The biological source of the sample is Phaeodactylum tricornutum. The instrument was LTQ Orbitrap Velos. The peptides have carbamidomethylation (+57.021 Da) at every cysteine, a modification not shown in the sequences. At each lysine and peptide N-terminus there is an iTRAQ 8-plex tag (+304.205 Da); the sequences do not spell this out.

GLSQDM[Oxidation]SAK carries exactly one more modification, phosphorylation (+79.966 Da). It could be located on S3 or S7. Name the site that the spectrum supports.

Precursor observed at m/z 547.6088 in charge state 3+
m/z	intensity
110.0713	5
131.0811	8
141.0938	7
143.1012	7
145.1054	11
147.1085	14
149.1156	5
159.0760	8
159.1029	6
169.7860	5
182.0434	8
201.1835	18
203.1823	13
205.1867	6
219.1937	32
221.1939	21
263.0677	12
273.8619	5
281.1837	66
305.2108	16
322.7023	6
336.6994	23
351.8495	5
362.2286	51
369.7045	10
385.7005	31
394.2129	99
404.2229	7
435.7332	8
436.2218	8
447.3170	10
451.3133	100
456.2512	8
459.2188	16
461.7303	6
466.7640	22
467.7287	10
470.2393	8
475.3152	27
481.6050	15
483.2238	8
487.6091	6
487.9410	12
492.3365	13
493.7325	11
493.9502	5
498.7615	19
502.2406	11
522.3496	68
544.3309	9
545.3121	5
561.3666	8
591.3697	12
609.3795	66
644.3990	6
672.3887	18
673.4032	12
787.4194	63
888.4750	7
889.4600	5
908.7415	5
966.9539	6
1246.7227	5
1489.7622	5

Judged by y(5)^2+ at 436.2218 and y(3) at 609.3795, the fit is to S3 and not to S7. So it is S3: GLS[Phospho]QDM[Oxidation]SAK.

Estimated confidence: confident
Interpreted peaks: {"451.3133": "y(1)", "522.3496": "y(2)", "609.3795": "y(3)", "787.4194": "b(5)-H3PO4", "362.2286": "b(1)", "475.3152": "b(2)", "672.3887": "b(4)-H3PO4", "305.2108": "cleaved tag", "591.3697": "y(3)-H2O", "673.4032": "b(4)-H3PO4 iso1", "447.3170": "a(2)", "369.7045": "y(4)-H2O^2+", "544.3309": "b(3)-H3PO4", "436.2218": "y(5)^2+", "404.2229": "y(5)-CH4SO^2+"}